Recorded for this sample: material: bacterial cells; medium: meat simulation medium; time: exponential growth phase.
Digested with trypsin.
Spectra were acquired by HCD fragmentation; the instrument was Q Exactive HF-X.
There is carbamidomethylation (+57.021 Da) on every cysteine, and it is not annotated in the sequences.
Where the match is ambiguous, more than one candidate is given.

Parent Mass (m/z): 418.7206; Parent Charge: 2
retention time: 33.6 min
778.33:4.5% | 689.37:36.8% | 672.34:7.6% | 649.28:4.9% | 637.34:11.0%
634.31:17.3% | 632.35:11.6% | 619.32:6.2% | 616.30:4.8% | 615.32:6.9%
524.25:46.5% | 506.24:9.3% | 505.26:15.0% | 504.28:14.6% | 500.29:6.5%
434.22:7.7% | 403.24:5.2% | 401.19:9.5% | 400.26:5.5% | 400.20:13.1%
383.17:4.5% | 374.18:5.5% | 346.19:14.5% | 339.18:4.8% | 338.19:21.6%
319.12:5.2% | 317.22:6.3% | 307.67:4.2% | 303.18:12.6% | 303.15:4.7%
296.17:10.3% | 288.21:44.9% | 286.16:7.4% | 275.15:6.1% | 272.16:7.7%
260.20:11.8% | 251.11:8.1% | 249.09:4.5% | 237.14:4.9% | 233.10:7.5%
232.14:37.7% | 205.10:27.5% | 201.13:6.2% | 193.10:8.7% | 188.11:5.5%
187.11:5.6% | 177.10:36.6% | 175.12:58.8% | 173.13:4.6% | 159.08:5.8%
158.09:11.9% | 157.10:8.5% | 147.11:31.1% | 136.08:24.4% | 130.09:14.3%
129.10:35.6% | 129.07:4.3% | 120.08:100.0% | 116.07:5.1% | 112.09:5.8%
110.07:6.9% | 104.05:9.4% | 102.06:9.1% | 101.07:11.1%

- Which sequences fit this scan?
  #1 FGQTDIR: 99%

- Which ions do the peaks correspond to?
  Q immonium = 101.07; R-NH3 immonium = 112.09; F immonium = 120.08; y1-NH3 = 158.09; y1 = 175.12; a2 = 177.10; b2 = 205.10; y2 = 288.21; y5-H2O++ = 307.67; y3 = 403.24; y4 = 504.28; y5-NH3 = 615.32; y5 = 632.35; y6-NH3 = 672.34; y6 = 689.37